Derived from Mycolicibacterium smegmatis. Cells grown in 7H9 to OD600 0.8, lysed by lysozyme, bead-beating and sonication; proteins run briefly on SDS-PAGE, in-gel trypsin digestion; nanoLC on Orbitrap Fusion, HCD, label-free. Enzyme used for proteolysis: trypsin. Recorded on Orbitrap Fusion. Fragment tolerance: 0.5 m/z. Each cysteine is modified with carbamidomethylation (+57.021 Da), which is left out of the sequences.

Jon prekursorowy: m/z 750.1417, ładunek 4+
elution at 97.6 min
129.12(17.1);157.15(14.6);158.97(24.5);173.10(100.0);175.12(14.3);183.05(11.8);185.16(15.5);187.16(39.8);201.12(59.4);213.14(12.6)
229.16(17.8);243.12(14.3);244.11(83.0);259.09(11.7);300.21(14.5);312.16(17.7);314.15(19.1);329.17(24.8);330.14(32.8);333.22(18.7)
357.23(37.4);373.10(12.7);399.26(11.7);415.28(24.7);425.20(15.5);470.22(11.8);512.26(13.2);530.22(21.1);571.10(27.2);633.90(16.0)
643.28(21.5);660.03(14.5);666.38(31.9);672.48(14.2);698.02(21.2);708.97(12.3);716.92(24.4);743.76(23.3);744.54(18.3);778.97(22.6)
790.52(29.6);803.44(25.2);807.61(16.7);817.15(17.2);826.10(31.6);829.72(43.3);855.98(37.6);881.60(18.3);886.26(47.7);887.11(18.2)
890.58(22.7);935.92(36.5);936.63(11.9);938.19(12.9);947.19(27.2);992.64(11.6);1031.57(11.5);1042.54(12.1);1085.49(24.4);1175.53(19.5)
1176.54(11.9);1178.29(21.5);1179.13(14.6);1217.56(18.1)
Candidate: TVEEAIGEADIVITATGNKDIITLDHMK, probability 0.90
Elemental formula: C129H217N33O46S | Calculated mass: 2996.5376 Da | Precursor mass error: +0.0 ppm | Explained intensity: 35% | Backbone bonds with an ion: 9 of 27 | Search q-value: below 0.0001 | Measured neutral mass: 2996.538 Da | Stretches of unproven order: T1-V2, E4-I11, A15-T16, G17-K19, D20-D25, H26-K28
Peak annotations: {"y(1)-H2O": 129.12, "a(2)": 173.10, "b(2)-H2O": 183.05, "b(2)": 201.12, "b(3)-H2O": 312.16, "b(3)": 330.14, "y(3)": 415.28, "b(5)-H2O or y(4)-H2O": 512.26, "y(4) or b(5)": 530.22, "y(5) or b(6)": 643.28, "y(14) 2+": 778.97, "b(16) 2+": 807.61, "y(15) 2+": 829.72, "y(16) 2+": 886.26, "y(17) 2+": 935.92, "y(9)": 1085.49, "y(22) 2+ or b(23) 2+": 1178.29}